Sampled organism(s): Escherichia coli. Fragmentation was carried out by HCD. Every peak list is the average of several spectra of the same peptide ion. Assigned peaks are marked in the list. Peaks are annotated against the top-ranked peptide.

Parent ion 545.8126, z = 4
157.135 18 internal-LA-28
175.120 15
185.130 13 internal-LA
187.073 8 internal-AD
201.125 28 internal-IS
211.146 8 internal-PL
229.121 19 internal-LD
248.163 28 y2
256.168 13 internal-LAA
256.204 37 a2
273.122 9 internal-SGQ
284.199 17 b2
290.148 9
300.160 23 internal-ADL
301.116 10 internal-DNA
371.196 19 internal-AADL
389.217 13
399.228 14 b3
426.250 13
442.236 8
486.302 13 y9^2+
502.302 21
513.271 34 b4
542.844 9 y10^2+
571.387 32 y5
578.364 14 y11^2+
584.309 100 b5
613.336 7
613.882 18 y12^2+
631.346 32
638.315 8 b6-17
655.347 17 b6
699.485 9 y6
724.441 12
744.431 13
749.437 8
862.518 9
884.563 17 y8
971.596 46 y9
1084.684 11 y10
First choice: [Carbamidomethyl]-LLDNAAADLAAISGQKPLITK - confident, 99%
Molecular formula: C96H166N26O31
Explained intensity: 79%
Bond coverage: 13 of 20
Taxon: Escherichia coli
Order taken from the database: L1-L2, A7-L9, G14-Q15, P17-I19, T20-K21